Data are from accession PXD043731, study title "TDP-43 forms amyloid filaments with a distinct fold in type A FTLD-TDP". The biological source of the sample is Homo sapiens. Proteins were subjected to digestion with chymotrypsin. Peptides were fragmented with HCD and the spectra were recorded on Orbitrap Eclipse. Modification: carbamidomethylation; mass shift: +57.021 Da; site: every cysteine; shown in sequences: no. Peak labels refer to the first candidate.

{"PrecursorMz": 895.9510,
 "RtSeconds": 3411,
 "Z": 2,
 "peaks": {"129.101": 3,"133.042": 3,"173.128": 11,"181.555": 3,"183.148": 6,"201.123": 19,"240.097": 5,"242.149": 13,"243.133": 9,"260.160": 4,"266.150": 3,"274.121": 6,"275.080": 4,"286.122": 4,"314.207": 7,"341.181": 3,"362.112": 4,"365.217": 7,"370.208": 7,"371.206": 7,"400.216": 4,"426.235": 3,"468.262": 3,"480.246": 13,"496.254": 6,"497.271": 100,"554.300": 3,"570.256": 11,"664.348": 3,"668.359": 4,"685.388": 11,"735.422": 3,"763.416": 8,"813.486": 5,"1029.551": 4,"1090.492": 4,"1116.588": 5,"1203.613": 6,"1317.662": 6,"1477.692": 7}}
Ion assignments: y2 (260.160) | y6 (685.388) | y7 (813.486) | y9 (1029.551) | y10 (1116.588) | y11 (1203.613) | y12 (1317.662) | y13 (1477.692) | b2 (201.123) | b3 (314.207) | y2-H2O (242.149) | y2-NH3 (243.133) | y3-H2O (370.208) | y6-NH3 (668.359) | a2 (173.128) | internal CNS (362.112) | internal PTVQ (426.235) | imm. C(cam) (133.042)
Top hit: SLICNSSSEKPTVQQL
Match confidence: 99%
PTMs: only the fixed ones
Formula: C74H127N21O28S
Theoretical neutral mass: 1789.8880 Da
Error: -0.3 ppm
Share of listed intensity explained: 37%
Species: Homo sapiens
Precursor neutral mass: 1789.887 Da